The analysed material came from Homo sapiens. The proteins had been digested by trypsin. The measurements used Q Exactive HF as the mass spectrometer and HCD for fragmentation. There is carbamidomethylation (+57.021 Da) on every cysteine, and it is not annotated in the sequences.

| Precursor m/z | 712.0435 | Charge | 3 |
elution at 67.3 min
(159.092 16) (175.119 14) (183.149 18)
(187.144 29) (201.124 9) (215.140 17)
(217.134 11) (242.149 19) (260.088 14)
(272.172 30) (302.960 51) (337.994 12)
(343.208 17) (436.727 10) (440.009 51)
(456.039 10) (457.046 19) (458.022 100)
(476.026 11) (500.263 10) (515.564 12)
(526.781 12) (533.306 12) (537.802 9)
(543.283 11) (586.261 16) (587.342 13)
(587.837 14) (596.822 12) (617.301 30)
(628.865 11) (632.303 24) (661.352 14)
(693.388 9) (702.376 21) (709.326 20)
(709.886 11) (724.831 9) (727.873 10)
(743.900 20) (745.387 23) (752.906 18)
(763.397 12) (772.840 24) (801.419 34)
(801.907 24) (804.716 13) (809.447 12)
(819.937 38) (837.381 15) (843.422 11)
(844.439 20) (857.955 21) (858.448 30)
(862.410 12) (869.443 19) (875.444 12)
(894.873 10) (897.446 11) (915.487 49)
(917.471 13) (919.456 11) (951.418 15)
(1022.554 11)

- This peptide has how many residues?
  Its length is 20 residues.

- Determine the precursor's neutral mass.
  2133.109 Da [(m/z − 1.00728) × 3].

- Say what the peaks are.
  y1 175.119; y2 272.172; y3 343.208; y10(2+) 526.781; b5 533.306; y6 632.303; y14(2+) 727.873; y7 745.387; y15(2+) 801.419; y16(2+) 857.955; y9 915.487

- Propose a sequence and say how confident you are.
  GAYKIFVMATHGLLSSDAPR (firm)

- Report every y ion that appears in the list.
  y1, y2, y3, y6, y7, y9, y10, y14, y15 and y16.

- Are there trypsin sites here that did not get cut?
  1, C-terminal to K4.